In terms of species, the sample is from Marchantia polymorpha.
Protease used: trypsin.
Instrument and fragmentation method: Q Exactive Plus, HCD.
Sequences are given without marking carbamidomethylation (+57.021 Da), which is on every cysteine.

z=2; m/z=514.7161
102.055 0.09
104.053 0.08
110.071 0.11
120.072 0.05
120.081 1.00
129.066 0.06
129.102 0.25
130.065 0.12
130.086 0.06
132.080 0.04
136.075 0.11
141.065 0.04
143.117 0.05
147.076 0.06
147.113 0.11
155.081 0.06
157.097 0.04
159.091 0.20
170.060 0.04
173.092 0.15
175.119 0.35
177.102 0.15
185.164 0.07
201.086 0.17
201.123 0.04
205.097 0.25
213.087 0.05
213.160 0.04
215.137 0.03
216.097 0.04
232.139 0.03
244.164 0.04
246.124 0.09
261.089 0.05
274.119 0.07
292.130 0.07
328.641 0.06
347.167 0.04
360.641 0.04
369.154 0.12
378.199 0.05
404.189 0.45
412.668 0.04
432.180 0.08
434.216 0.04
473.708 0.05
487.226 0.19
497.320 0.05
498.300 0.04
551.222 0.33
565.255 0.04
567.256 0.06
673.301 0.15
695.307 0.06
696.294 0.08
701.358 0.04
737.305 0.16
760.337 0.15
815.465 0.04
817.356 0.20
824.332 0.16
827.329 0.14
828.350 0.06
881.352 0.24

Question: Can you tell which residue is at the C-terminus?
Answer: R, that is, arginine.

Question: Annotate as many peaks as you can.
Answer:
175.119: y1
347.167: y3
404.189: y4
551.222: y5
737.305: y6
369.154: y6^2
824.332: y7
412.668: y7^2
881.352: y8
205.097: b2
292.130: b3
487.226: y5-CH4SO
673.301: y6-CH4SO
360.641: y6-NH3^2
760.337: y7-CH4SO
817.356: y8-CH4SO
432.180: y8-H2O^2
274.119: b3-H2O
177.102: a2
104.053: imm M
120.081: imm F
159.091: imm W

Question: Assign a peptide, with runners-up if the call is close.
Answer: FGSWM(ox)GGDR
How sure: 99%

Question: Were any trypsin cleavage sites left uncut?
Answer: None.